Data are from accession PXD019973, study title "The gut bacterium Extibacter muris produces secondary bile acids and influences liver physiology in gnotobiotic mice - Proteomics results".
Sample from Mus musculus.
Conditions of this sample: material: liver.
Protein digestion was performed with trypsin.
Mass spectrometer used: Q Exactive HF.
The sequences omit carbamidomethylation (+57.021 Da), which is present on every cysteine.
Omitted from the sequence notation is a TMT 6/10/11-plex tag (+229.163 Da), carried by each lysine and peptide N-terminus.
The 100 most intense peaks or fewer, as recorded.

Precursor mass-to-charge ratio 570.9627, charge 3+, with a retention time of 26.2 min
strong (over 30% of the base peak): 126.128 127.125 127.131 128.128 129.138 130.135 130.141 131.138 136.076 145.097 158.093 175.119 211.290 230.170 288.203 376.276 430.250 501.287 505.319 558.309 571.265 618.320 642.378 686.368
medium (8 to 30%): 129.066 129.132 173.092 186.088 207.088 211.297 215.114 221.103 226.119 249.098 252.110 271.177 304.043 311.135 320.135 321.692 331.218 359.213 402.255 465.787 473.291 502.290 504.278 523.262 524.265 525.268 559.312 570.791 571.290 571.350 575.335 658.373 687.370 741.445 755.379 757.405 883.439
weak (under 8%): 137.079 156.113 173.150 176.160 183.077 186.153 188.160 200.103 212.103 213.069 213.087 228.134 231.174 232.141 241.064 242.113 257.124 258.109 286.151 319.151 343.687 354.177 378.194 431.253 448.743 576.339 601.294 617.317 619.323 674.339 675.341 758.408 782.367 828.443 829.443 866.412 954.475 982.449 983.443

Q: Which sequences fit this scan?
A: EAAGQAAQHNSELR
Conf.: secure, 99%
Runners-up: none found

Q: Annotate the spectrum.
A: reporter ion at 126.128, reporter ion at 127.125, reporter ion at 127.131, reporter ion at 128.128, internal AG at 129.066, reporter ion at 129.132, reporter ion at 129.138, reporter ion at 130.135, reporter ion at 130.141, reporter ion at 131.138, y1-NH3 at 158.093, y1 at 175.119, internal GQ at 186.088, internal QA at 200.103, cleaved tag at 230.170, cleaved tag M+1 at 231.174, internal HN at 252.110, internal AGQ at 257.124, y2-NH3 at 271.177, y2 at 288.203, a1 at 331.218, b1 at 359.213, y6++ at 378.194, a2 at 402.255, b2 at 430.250, b2 M+1 at 431.253, a3 at 473.291, b3 at 501.287, b3 M+1 at 502.290, y4 at 504.278, b4 at 558.309, b4 M+1 at 559.312, y5-NH3 at 601.294, y5 at 618.320, y5 M+1 at 619.323, a5 at 658.373, b5 at 686.368, b5 M+1 at 687.370, y6 at 755.379, b6 at 757.405, b6 M+1 at 758.408, b7 at 828.443, b7 M+1 at 829.443, y7-NH3 at 866.412, y7 at 883.439, y8 at 954.475